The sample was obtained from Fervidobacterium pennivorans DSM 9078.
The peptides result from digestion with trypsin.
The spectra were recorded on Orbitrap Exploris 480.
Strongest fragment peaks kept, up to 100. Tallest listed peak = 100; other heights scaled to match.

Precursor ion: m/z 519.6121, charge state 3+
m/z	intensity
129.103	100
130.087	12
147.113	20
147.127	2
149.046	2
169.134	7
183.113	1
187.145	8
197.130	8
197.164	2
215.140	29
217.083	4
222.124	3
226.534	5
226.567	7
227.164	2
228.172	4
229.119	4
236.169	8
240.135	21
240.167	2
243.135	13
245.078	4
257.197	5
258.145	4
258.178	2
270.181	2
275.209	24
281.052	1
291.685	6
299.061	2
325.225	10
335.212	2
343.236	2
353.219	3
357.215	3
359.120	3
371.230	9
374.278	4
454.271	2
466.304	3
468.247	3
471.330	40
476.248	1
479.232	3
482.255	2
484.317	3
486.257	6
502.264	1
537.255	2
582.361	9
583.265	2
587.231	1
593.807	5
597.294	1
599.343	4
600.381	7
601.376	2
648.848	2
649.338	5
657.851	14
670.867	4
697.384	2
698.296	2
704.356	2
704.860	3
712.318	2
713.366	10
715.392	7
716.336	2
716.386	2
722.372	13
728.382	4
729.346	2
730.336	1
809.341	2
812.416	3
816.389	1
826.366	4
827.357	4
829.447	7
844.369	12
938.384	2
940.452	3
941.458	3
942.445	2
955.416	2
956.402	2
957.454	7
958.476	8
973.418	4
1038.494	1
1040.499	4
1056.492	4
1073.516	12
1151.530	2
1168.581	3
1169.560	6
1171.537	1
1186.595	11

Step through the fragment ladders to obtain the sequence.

Precursor m/z = 519.6121, charge = 3+, neutral mass = 1555.814 Da.

y ions, from the C-terminus, starting at water plus a proton (19.018):
y1 147.113: +128.095 = K
y2 275.209: +128.096 = K
y3 374.278: +99.069 = V
y4 471.330: +97.052 = P
y5 600.381: +129.051 = E
y6 715.392: +115.011 = D
y7 829.447: +114.055 = N
y8 958.476: +129.029 = E
y9 1073.516: +115.040 = D
y10 1186.595: +113.079 = L/I
Last y ion to whole peptide (MH+): 370.23 = a gap (residues unknown)

b ions read from the N-terminal end; the starting point is a proton (1.007):
b2 243.135: +242.128 = possibly E + L/I, or K + N
b3 371.230: +128.095 = K
b4 484.317: +113.087 = L/I
b5 599.343: +115.026 = D
b6 728.382: +129.039 = E
b8 957.454: +229.072 = possibly D + N

Result: (242.128 Da)KLDENDEPVKK, incomplete where a mass is shown. Read L as L or I.

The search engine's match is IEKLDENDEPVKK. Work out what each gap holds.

Gap 242.128 -> IE (242.127)
The whole peptide comes to 1555.809 Da, against 1555.814 measured.

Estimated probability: 99%
Fragment assignments: {"129.103": "y1-H2O", "130.087": "y1-NH3", "147.113": "y1", "169.134": "internal PV-CO", "197.130": "internal PV", "215.140": "a2", "217.083": "internal DE-CO", "228.172": "internal VK", "229.119": "internal LD", "236.169": "y4++", "240.135": "internal EK-H2O", "243.135": "b2", "245.078": "internal DE", "257.197": "y2-H2O", "258.145": "internal EK", "258.178": "y2-NH3", "275.209": "y2", "291.685": "y5-H2O++", "325.225": "internal PVK", "343.236": "a3", "353.219": "b3-H2O", "357.215": "internal KLD", "359.120": "internal DEN", "371.230": "b3", "374.278": "y3", "454.271": "internal EPVK", "466.304": "b4-H2O", "471.330": "y4", "479.232": "b8++", "484.317": "b4", "486.257": "internal EKLD", "537.255": "y9++", "582.361": "y5-H2O", "593.807": "y10++", "599.343": "b5", "600.381": "y5", "648.848": "y11-H2O++", "649.338": "y11-NH3++", "657.851": "y11++", "697.384": "y6-H2O", "713.366": "y12-H2O++", "715.392": "y6", "722.372": "y12++", "728.382": "b6", "812.416": "y7-NH3", "829.447": "y7", "941.458": "y8-NH3", "957.454": "b8", "958.476": "y8", "1056.492": "y9-NH3", "1073.516": "y9", "1168.581": "y10-H2O", "1169.560": "y10-NH3", "1186.595": "y10"}